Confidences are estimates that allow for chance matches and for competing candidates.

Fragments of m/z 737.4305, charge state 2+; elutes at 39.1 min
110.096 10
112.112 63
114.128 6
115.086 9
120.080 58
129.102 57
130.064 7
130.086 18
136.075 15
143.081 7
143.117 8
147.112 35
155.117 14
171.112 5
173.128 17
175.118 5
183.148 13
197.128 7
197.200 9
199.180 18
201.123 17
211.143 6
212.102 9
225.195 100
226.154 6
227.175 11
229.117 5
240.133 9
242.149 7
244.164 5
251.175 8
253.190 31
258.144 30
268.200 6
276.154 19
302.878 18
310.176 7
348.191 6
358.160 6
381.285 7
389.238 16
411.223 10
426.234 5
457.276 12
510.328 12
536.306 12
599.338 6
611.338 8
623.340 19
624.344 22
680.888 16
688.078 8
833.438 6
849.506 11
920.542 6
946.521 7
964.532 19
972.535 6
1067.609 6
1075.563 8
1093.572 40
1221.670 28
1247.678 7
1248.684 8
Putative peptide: (+26)-ILKEDILSFLEK (more likely than not)
Precursor neutral mass: 1472.846 Da
Fragment annotation:
112.112: a1
120.080: F immonium
129.102: y1-H2O
130.086: y1-NH3
147.112: y1
173.128: int. LS-CO
199.180: int. IL-CO
201.123: int. LS
225.195: a2
227.175: int. IL
229.117: int. DI
253.190: b2
258.144: y2-H2O
276.154: y2
348.191: int. LSF
358.160: int. EDI
381.285: b3
389.238: y3
510.328: b4
536.306: y4
611.338: y10++
623.340: y5
849.506: y7
920.542: b8-H2O
946.521: y8-H2O
964.532: y8
1067.609: b9-H2O
1075.563: y9-H2O
1093.572: y9
1221.670: y10

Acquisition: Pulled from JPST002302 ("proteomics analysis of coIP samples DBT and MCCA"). Sample from Mus musculus. Recorded for this sample: genotype: wild type; treatment: anti-DBT antibody pull-down. The protein sample was treated with trypsin for digestion. Setup: Q Exactive, HCD.